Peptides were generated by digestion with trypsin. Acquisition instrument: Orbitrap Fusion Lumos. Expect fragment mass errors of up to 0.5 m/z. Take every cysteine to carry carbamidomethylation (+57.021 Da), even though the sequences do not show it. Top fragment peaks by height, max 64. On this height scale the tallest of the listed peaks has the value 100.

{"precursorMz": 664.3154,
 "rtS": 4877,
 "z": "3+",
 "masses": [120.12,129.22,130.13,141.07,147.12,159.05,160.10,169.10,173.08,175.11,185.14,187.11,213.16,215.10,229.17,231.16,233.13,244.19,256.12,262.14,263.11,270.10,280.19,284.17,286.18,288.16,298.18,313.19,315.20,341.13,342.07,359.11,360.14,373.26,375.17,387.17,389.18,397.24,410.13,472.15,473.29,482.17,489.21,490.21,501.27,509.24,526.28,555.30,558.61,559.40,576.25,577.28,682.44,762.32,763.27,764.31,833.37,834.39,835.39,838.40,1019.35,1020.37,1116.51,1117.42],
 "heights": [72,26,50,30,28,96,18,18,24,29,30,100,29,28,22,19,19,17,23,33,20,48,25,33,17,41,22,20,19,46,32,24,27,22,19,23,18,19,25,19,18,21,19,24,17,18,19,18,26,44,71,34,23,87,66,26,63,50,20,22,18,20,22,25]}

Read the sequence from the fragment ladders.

Precursor record: m/z 664.3154 | charge 3+ | neutral mass 1989.924 Da.

Here is the y series, read from the C-terminus and starting from water plus a proton (19.018):
y1 147.12: +128.10 = K/Q
y2 262.14: +115.02 = D
y3 375.17: +113.03 = L/I
y4 489.21: +114.04 = N
y5 576.25: +87.04 = S
y6 762.32: +186.07 = W
y7 833.37: +71.05 = A
y8 1019.35: +185.98 = W
y9 1116.51: +97.16 = P
MH+ exceeds the last y ion by 874.42, corresponding to residues left unassigned

b ions, from the N-terminus, starting at a proton (1.007):
b ion 187.11: +186.10 = a gap that fits W, or A + D, or E + G, or S + V (order open)
b ion 288.16: +101.05 = T
b ion 359.11: +70.95 = A
b ion 490.21: +131.10 = M

Between the cleavages of b 490.21 and y 1116.51, by the precursor mass: 385.22 = residues left unassigned

So far the sequence reads <186.10>TAM<385.22>PWAWSNLD(K/Q), with masses in place of the unread parts. Mass does not tell L from I, so L stands for either.

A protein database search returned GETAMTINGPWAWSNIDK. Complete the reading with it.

186.10 Da is GE, whose residues add up to 186.064.
385.22 Da is TING, whose residues add up to 385.196.
The whole peptide comes to 1989.925 Da, against 1989.924 measured.

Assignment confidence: 99%
Fragment assignments: y1-NH3 = 130.13; y1 = 147.12; Imm-W = 159.05; b2-H2O = 169.10; b2 = 187.11; y2 = 262.14; b3-H2O = 270.10; b3 = 288.16; b4-H2O = 341.13; b4 = 359.11; y3 = 375.17; b5-H2O or y4-NH3 = 472.15; y4 = 489.21; b5 = 490.21; y5 = 576.25; y5 M+1 = 577.28; y6 = 762.32; y7 = 833.37; y8 = 1019.35; y9 = 1116.51